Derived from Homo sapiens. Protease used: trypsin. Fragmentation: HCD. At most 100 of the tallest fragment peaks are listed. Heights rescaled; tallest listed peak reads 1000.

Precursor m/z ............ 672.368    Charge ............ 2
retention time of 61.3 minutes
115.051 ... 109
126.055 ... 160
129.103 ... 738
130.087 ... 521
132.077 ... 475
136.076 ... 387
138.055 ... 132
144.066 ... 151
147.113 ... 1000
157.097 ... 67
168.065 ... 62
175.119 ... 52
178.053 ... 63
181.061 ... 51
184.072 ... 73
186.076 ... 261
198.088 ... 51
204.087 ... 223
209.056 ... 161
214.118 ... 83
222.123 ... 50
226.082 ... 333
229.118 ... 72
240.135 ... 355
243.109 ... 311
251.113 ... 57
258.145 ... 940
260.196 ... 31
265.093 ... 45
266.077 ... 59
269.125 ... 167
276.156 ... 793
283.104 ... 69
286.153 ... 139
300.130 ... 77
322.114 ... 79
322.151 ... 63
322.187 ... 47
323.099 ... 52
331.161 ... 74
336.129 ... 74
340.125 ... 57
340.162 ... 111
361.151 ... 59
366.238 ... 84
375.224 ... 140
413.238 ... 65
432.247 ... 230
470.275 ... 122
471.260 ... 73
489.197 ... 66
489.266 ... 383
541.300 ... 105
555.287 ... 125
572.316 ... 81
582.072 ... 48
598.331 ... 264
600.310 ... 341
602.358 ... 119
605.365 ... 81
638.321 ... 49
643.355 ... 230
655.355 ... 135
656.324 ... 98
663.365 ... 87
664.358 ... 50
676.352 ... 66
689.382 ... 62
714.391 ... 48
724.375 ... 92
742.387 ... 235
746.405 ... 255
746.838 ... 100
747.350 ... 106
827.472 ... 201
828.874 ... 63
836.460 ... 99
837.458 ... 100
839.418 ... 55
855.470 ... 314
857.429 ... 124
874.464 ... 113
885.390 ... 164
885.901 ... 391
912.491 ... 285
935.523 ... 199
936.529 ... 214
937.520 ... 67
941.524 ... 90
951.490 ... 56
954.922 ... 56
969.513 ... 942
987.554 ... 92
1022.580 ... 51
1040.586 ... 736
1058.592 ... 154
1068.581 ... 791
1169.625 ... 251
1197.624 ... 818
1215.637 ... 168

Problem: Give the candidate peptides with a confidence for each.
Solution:
1) ERALQGSLGGVEK (99%)

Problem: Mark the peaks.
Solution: [(147.113, "y1"), (276.156, "y2"), (375.224, "y3"), (432.247, "y4"), (489.266, "y5"), (602.358, "y6"), (689.382, "y7"), (746.405, "y8"), (874.464, "y9"), (987.554, "y10"), (1058.592, "y11"), (286.153, "b2"), (470.275, "b4"), (598.331, "b5"), (655.355, "b6"), (742.387, "b7"), (855.470, "b8"), (912.491, "b9"), (969.513, "b10"), (1068.581, "b11"), (1197.624, "b12"), (129.103, "y1-H2O"), (130.087, "y1-NH3"), (258.145, "y2-H2O"), (471.260, "y5-H2O"), (857.429, "y9-NH3"), (1040.586, "y11-H2O"), (269.125, "b2-NH3"), (340.162, "b3-NH3"), (638.321, "b6-NH3"), (724.375, "b7-H2O"), (837.458, "b8-H2O"), (951.490, "b10-H2O"), (714.391, "a7"), (827.472, "a8"), (941.524, "a10"), (1169.625, "a12"), (663.365, "prec-H2O 2+"), (115.051, "internal GG"), (157.097, "internal GV"), (214.118, "internal GGV"), (229.118, "internal VE")]

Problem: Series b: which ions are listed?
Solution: b2, b4, b5, b6, b7, b8, b9, b10, b11 and b12.

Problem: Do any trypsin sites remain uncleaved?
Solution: Total missed: 1 (after R2).

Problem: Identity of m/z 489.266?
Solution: m/z 489.266 is labelled y5, which refers to the last 5 residues (GGVEK), charge 1+.